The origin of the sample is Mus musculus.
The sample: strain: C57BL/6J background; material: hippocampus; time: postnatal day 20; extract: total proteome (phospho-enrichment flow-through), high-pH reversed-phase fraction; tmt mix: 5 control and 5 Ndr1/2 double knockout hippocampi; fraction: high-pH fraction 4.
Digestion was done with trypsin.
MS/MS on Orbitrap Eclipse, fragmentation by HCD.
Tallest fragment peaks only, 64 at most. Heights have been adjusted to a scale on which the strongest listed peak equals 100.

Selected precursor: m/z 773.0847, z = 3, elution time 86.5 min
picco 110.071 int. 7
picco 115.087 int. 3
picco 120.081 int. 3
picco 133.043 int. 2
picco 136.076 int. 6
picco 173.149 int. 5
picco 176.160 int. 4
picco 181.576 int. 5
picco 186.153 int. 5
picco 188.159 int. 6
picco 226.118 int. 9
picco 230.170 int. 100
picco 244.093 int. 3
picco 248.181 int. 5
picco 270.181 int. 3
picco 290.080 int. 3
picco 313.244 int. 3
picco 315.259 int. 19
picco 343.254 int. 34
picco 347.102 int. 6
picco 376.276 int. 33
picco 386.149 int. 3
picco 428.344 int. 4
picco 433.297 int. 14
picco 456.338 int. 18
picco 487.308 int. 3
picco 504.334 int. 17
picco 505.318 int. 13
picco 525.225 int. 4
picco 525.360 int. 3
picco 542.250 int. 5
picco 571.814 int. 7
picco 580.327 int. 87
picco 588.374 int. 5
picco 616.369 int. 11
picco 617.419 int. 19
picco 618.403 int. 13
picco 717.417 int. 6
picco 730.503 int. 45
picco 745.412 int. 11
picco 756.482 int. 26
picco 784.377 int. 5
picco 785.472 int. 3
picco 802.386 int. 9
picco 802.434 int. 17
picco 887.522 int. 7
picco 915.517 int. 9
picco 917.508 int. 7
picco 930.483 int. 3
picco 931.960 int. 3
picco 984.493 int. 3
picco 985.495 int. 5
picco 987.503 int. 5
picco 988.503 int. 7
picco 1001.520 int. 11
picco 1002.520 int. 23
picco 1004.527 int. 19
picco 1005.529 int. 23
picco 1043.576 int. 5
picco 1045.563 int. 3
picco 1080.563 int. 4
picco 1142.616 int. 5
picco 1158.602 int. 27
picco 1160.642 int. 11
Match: [TMT6plex]-LLC[Carbamidomethyl]EGLQDPQC[Carbamidomethyl]RLEK[TMT6plex]
Reliability: secure
Modified residues: a TMT 6/10/11-plex tag on the N-terminus, carbamidomethylation on C3, carbamidomethylation on C11 and a TMT 6/10/11-plex tag on K15
Precursor mass error: -0.6 ppm
Protein match: Ribonuclease inhibitor (Rnh1, Q91VI7)
Species: Mus musculus
Observed mass: 2316.232 Da
Fragment assignments:
133.043 imm. C(cam)
226.118 int(PQ)
230.170 tag ion
244.093 int(QD)
290.080 int(C[Carbamidomethyl]E)
315.259 a1
343.254 b1
347.102 int(C[Carbamidomethyl]EG)
376.276 y1
386.149 int(PQC[Carbamidomethyl])
428.344 a2
456.338 b2
487.308 y2-H2O
505.318 y2
542.250 int(PQC[Carbamidomethyl]R)
571.814 y7-NH3^2
580.327 y7^2
588.374 a3
616.369 b3
618.403 y3
717.417 a4
745.412 b4
784.377 int(PQC[Carbamidomethyl]RLE)
802.434 b5
887.522 a6
915.517 b6
917.508 y5-NH3
1043.576 b7
1045.563 y6-NH3
1142.616 y7-NH3
1158.602 b8